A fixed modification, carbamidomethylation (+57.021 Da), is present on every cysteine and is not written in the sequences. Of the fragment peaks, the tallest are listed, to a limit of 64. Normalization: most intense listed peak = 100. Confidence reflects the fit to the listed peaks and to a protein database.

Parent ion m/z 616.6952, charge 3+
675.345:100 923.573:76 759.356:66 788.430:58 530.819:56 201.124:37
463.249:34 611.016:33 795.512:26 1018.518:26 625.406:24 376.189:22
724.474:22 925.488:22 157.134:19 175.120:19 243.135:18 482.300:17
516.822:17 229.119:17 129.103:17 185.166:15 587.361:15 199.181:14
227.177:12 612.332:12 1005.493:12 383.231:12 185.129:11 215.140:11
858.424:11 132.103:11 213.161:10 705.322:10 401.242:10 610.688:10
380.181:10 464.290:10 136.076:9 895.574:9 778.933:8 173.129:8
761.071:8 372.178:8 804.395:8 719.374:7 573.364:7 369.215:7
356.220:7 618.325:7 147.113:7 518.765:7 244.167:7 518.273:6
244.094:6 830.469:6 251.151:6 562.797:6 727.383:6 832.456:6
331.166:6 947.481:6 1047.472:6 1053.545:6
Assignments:
internal-TV-CO	173.129
y1	175.120
internal-LI-CO	199.181
internal-TV	201.124
internal-LE-CO	215.140
internal-LI	227.177
internal-EV	229.119
internal-LE	243.135
internal-EN	244.094
internal-HL	251.151
internal-ILE	356.220
y8 2+	463.249
y9-H2O 2+	518.273
y9-NH3 2+	518.765
b9 2+	530.819
y10 2+	562.797
b10 2+	587.361
parent-H2O 3+	610.688
parent-NH3 3+	611.016
y11 2+	612.332
y5	618.325
b5	625.406
y6	675.345
b6	724.474
b14-H2O 2+	778.933
y7	788.430
b7	795.512
a8	895.574
b8	923.573
y8	925.488
y9	1053.545
Match: RLILEVAQHLGENTVR - good
Formula: C80H138N26O24; Theoretical neutral mass: 1847.0377 Da; Share of listed intensity explained: 63%; Bond coverage: 8 of 15; Measured neutral mass: 1847.064 Da

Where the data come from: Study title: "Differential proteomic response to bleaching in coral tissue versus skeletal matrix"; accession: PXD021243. Sample details: organism: Montipora capitata; material: skeletal matrix; treatment: non-bleached. Enzyme used for proteolysis: trypsin. Acquisition: HCD on Q Exactive.